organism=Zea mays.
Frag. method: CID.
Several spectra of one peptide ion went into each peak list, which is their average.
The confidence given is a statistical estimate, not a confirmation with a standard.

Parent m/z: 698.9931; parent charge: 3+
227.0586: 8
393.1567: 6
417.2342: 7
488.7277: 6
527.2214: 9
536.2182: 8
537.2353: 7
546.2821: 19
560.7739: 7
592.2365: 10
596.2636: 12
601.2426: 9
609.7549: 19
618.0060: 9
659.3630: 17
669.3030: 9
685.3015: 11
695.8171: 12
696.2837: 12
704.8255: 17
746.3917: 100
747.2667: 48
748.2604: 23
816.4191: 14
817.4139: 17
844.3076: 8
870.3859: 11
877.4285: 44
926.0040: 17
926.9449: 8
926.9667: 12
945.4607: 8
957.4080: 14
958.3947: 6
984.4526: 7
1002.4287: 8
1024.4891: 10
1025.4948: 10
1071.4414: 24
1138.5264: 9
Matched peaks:
| m/z | ion |
|---|---|
| 417.2342 | y3 |
| 546.2821 | y4 |
| 659.3630 | y5 |
| 746.3917 | y6 |
| 877.4285 | y7 |
| 1024.4891 | y8 |
| 1138.5264 | y9 |
| 747.2667 | b7 |
| 844.3076 | b8 |
| 957.4080 | b9 |
| 1071.4414 | b10 |
| 536.2182 | b10 2+ |
| 609.7549 | b11 2+ |
| 560.7739 | y9-H2O 2+ |
| 227.0586 | b2-H2O |
| 527.2214 | b10-H2O 2+ |
| 601.2426 | b11-NH3 2+ |
| 393.1567 | internal-NFM |
| 748.2604 | b7 13C |
| 1025.4948 | y8 13C |
Call: DEGKDSDPLNFMSLEELR (high)
Theoretical neutral mass: 2093.9575 Da | Order not shown by the fragments: D1-D7, E16-R18